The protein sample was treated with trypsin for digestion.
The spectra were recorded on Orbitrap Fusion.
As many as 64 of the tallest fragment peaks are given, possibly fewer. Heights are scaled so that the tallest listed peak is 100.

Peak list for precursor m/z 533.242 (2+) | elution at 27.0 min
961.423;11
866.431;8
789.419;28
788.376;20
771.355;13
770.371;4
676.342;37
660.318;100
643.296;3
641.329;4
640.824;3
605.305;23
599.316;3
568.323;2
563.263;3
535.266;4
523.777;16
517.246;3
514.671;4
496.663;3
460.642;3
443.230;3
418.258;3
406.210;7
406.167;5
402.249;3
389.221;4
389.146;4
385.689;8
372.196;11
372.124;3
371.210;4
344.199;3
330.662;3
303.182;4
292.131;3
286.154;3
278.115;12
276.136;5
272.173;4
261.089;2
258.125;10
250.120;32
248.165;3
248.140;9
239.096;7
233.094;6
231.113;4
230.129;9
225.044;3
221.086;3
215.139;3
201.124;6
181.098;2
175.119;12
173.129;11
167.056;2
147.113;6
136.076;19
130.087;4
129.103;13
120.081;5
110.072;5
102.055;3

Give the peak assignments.
136.076 immonium Y | 175.119 y1 | 250.120 a2 | 261.089 b2-NH3 | 278.115 b2 | 286.154 y2-NH3 | 292.131 int(YQ) | 303.182 y2 | 330.662 y5^2 | 389.146 b3-NH3 | 402.249 y3 | 563.263 y4 | 643.296 y5-NH3 | 660.318 y5 | 771.355 y6-NH3 | 788.376 y6

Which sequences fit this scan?
1. NYQPC[+58.0055]VQR (prob. 99%)

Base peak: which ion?
The signal at m/z 660.318 corresponds to y5, namely the last 5 residues (PCVQR), charge 1+.

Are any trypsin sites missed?
Zero missed sites.

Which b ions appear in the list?
b2.